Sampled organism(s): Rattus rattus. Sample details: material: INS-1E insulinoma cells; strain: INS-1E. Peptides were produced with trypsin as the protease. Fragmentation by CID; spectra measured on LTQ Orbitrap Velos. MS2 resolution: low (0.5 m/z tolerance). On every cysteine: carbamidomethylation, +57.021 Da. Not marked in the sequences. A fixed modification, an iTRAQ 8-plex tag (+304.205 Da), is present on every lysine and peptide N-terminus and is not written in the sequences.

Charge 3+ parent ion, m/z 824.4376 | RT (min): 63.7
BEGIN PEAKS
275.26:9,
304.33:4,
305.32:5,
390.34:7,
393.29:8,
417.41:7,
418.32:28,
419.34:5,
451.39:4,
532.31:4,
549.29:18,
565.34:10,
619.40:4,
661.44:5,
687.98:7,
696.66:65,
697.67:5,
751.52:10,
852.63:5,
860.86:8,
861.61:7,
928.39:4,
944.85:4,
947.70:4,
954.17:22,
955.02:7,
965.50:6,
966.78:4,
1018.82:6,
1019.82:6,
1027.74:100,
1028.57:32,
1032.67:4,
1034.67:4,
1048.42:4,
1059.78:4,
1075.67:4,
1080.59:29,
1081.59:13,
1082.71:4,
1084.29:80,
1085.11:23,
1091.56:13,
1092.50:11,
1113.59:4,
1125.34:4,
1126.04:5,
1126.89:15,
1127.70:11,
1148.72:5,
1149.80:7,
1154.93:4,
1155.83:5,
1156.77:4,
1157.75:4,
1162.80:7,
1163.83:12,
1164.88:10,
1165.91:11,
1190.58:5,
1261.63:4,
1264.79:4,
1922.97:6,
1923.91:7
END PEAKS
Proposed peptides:
1. IFGETIDIAVGNCLDRFAR | 99%
Intensity explained: 53%; Bond coverage: 9 of 18; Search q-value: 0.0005; Stretches of unproven order: G3-E4, T5-I6, I8-A9, V10-D15, A18-R19
Fragment ions:
y3	393.29
y4	549.29
y4²⁺	275.26
y12²⁺	696.66
y15²⁺	860.86
y17²⁺	954.17
y18²⁺	1027.74
b1	418.32
b2	565.34
b4	751.52
b6	965.50
b7	1080.59
b9	1264.79
b15	1922.97
b17²⁺	1113.59
y4-NH3	532.31
y9-NH3	1091.56
y10-NH3	1190.58
y11-NH3	1261.63
a1	390.34
b1 iso1	419.34
b7 iso1	1081.59
y9-NH3 iso1	1092.50
b15 iso1	1923.91